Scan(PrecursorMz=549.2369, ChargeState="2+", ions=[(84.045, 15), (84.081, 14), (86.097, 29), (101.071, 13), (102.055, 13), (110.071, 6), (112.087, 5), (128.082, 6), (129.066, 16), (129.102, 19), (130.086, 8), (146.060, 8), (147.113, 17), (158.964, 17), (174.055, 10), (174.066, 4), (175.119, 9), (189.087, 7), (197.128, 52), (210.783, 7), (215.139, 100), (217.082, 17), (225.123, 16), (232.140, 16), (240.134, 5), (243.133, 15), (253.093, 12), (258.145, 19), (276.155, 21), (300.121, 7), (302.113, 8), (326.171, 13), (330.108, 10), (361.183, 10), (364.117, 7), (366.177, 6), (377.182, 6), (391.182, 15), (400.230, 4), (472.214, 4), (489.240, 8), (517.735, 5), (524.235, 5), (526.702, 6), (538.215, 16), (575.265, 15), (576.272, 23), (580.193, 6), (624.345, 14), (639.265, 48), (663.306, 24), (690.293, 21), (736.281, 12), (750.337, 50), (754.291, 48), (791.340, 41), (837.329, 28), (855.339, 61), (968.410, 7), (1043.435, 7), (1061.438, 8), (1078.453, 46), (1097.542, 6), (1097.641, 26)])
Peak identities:
y1 +K: 147.11
y2 +E: 276.16
y3 +D: 391.18
y4 +M(ox): 538.22
y5 +T: 639.27
y6 +D: 754.29
y7 +T: 855.34
b2 +EL: 243.13
y1-H2O: 129.10
y1-NH3: 130.09
y2-H2O: 258.15
y5-CH4SO: 575.27
y6-CH4SO: 690.29
y6-H2O: 736.28
y7-CH4SO: 791.34
y7-H2O: 837.33
b2-H2O: 225.12
b3-H2O: 326.17
a1: 102.06
a2: 215.14
internal-TD-CO: 189.09
internal-TD: 217.08
internal-DTM(ox): 364.12
imm(E-H2O): 84.05
imm(K-NH3): 84.08
imm(L/I): 86.10
Call: ELTDTM(ox)DEK 99%
Calculated monoisotopic mass: 1096.4594 Da | Precursor mass error: -0.2 ppm | Matched intensity: 57% | Bonds covered: 7 of 8 | Taxon: Nitrososphaera viennensis | Precursor neutral mass: 1096.459 Da

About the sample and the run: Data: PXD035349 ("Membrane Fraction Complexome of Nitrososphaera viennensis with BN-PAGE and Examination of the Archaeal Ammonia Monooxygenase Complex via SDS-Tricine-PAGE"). Material from Nitrososphaera viennensis EN76 was analysed. Experimental condition: strain: EN76; material: membrane fraction; medium: freshwater medium with ammonium chloride and pyruvate; setting: continuous bioreactor culture; extract: n-dodecyl-beta-D-maltoside solubilised membrane proteins, gel bands. Protein digestion was performed with trypsin. Analysis was carried out on Q Exactive HF. Fragments with a clear isotope pattern were recalculated as singly charged ions.